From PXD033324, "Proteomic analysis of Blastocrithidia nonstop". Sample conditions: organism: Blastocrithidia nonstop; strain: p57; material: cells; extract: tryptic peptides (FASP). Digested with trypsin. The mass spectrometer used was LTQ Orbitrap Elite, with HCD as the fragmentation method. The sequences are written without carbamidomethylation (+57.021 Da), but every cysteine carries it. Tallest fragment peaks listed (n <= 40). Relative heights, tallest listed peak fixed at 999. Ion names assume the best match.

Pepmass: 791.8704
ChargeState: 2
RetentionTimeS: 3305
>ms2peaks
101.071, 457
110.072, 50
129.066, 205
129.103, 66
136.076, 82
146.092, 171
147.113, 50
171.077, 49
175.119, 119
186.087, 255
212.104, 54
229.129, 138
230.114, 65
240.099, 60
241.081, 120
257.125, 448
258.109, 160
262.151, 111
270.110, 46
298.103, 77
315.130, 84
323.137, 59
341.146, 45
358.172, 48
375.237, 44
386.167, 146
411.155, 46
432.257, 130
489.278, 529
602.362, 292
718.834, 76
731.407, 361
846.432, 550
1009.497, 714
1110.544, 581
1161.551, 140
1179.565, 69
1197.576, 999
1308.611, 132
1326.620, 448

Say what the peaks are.
175.119: y1 | 262.151: y2 | 375.237: y3 | 432.257: y4 | 489.278: y5 | 602.362: y6 | 731.407: y7 | 846.432: y8 | 1009.497: y9 | 1110.544: y10 | 1197.576: y11 | 1326.620: y12 | 129.066: b2 | 257.125: b3 | 386.167: b4 | 1179.565: y11-H2O | 1308.611: y12-H2O | 718.834: y13-H2O++ | 240.099: b3-NH3 | 101.071: a2 | 229.129: a3 | 358.172: a4 | 186.087: int. GQ | 230.114: int. QE-CO | 258.109: int. QE | 315.130: int. GQE | 136.076: immonium Y

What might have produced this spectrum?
{"AGQESTYDEIGGLSR": "firm"}

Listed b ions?
b2, b3 and b4.